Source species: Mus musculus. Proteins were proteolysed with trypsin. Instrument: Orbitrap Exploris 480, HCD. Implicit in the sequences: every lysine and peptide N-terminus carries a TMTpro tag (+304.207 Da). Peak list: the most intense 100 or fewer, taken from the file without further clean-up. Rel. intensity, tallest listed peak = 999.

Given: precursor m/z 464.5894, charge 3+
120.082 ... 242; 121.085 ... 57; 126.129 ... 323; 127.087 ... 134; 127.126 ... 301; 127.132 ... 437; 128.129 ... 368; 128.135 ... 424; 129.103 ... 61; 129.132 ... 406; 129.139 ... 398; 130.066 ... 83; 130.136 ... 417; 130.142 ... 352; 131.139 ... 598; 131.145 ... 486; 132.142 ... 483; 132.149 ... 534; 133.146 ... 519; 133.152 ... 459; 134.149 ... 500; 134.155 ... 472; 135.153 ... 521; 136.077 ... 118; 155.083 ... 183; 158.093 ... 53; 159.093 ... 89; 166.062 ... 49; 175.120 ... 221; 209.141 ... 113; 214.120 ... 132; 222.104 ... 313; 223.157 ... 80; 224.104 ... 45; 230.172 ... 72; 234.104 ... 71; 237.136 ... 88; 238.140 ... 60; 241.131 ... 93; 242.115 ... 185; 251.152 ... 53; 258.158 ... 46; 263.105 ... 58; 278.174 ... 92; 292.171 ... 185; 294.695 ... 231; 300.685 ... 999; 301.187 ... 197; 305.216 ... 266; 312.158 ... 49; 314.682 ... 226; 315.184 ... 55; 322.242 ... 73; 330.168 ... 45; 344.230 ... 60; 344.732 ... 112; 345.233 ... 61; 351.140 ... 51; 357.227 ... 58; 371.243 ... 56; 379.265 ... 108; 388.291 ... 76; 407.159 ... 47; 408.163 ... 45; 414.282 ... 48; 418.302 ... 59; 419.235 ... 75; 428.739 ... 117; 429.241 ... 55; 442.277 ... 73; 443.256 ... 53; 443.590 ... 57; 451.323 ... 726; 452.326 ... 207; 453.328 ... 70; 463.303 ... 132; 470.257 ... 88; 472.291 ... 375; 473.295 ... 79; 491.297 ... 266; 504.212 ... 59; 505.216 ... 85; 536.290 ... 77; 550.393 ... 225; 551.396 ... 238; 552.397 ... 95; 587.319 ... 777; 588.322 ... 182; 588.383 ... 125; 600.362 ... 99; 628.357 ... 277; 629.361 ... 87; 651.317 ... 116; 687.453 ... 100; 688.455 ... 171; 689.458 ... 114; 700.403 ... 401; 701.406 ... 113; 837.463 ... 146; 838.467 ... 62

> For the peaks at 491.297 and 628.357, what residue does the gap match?
A residue mass of 137.059, that of histidine (H), matches the observed gap of 137.060.

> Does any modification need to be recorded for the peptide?
Yes, it bears oxidation on M7.

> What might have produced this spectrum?
WHIDTIM[Oxidation]R (99%)

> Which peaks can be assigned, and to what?
175.120  y1
536.290  y4
651.317  y5
491.297  b1
628.357  b2
314.682  b2^2
428.739  b4^2
158.093  y1-17
258.158  y2-64
371.243  y3-64
472.291  y4-64
587.319  y5-64
700.403  y6-64
837.463  y7-64
470.257  b5-18^2
600.362  a2
443.256  prec-64^3
159.093  imm. W
305.216  tag ion
126.129  reporter ion
127.126  reporter ion
127.132  reporter ion
128.129  reporter ion
128.135  reporter ion
129.132  reporter ion
129.139  reporter ion
130.136  reporter ion
130.142  reporter ion
131.139  reporter ion
131.145  reporter ion
132.142  reporter ion
132.149  reporter ion
133.146  reporter ion
133.152  reporter ion
134.149  reporter ion
134.155  reporter ion
135.153  reporter ion
315.184  b2^2 isotope
429.241  b4^2 isotope
443.590  prec-64^3 isotope
473.295  y4-64 isotope
588.322  y5-64 isotope
629.361  b2 isotope
701.406  y6-64 isotope
838.467  y7-64 isotope

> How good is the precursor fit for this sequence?
Since the calculated m/z is 464.5857, the error works out to +8.0 ppm.

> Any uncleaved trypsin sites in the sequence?
No site was missed.

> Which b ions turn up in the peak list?
b1, b2 and b4.

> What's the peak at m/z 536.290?
The peak at m/z 536.290 is the ion y4, which here means the last 4 residues (TIMR), charge 1+.